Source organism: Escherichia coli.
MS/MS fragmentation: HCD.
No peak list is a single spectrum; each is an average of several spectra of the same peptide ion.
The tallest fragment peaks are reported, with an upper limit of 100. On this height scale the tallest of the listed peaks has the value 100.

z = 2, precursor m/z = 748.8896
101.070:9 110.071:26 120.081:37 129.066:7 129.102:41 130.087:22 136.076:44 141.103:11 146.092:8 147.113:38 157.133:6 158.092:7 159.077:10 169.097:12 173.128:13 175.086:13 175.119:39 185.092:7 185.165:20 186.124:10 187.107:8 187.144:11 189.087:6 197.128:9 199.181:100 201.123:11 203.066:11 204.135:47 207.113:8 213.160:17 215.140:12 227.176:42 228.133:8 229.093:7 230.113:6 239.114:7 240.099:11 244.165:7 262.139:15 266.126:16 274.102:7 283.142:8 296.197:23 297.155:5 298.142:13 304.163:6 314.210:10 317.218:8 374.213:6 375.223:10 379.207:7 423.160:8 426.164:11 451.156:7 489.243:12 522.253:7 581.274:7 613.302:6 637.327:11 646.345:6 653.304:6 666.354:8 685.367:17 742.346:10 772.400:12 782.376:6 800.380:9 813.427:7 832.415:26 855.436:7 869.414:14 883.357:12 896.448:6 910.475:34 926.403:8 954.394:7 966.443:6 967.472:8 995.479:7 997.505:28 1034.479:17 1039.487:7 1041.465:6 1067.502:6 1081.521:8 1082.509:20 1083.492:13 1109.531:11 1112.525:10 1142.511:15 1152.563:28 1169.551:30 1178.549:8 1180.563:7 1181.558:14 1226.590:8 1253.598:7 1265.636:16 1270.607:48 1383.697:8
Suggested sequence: LLTGDSPFAANALGK with a sodium ion in place of a proton (+21.982 Da); the site is not settled
Probability correct: 99%
What each peak is: y1 = 169.097, y7 = 666.354, y8 = 813.427, y9 = 910.475, y10 = 997.505, y11 = 1112.525, y12 = 1169.551, y13 = 1270.607, y14 = 1383.697, b2 = 227.176, y13-NH3 = 1253.598, a2 = 199.181, int(TGD) = 274.102, immonium F = 120.081